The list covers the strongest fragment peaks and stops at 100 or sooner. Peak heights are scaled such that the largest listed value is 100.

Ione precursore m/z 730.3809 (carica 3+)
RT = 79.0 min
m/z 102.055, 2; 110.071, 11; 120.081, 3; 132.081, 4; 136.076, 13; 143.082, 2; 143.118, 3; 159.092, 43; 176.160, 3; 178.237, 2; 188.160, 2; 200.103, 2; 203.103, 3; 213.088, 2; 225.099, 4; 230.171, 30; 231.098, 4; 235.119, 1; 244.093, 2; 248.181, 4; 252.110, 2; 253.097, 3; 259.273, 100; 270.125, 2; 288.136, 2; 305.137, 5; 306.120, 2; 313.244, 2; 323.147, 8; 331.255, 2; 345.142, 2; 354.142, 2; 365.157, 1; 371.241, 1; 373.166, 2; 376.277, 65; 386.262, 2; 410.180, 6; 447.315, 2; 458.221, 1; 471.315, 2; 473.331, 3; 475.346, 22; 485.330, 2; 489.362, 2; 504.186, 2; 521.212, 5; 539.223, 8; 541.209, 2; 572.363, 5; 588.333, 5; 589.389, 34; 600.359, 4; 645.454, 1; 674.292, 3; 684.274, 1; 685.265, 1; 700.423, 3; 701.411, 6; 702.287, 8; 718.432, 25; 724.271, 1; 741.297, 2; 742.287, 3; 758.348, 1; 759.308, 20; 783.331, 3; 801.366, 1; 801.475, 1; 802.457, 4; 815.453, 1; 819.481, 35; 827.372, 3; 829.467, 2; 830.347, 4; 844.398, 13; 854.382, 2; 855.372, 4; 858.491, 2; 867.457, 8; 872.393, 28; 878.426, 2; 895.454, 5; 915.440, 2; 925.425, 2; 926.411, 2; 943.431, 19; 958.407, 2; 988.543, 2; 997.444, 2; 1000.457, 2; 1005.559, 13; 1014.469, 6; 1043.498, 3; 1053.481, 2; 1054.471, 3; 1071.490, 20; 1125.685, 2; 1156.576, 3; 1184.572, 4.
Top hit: ANHSEYGLAAGLWTENVK(tmt)
Conf.: 0.99
PTMs: a TMT 6/10/11-plex tag on K18
Formula: C95[13C]4H150N25[15N]O30
Precursor mass error: +4.2 ppm
Matched intensity: 73%
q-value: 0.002
Fragment assignments:
102.055,immonium E
110.071,immonium H
136.076,immonium Y
143.082,int(AA)
159.092,immonium W
200.103,int(AAG)
203.103,int(TE-28)
213.088,int(TE-18)
225.099,int(HS)
230.171,tag ion
231.098,int(TE)
244.093,int(EN)
252.110,int(NH)
270.125,int(WT-18)
288.136,int(WT)
305.137,b3-18
306.120,b3-17
323.147,b3
345.142,int(TEN)
354.142,int(HSE)
376.277,y1
410.180,b4
475.346,y2
521.212,b5-18
539.223,b5
572.363,y3-17
588.333,y8^2
589.389,y3
674.292,a6
684.274,b6-18
685.265,b6-17
700.423,y4-18
701.411,y4-17
702.287,b6
718.432,y4
741.297,b7-18
742.287,b7-17
759.308,b7
801.475,y5-18
802.457,y5-17
819.481,y5
844.398,a8
854.382,b8-18
855.372,b8-17
872.393,b8
915.440,a9
925.425,b9-18
926.411,b9-17
943.431,b9
988.543,y6-17
997.444,b10-17
1005.559,y6
1014.469,b10
1043.498,a11
1053.481,b11-18
1054.471,b11-17
1071.490,b11
1156.576,a12
1184.572,b12

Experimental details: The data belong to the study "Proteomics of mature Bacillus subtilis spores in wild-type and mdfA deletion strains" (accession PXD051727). Sample organism: Bacillus subtilis PY79. Sample conditions: strain: PY79; material: mature spores; extract: high pH reversed-phase peptide fraction; fraction: 3. Protein cleavage by trypsin. Spectra were acquired on Orbitrap Fusion.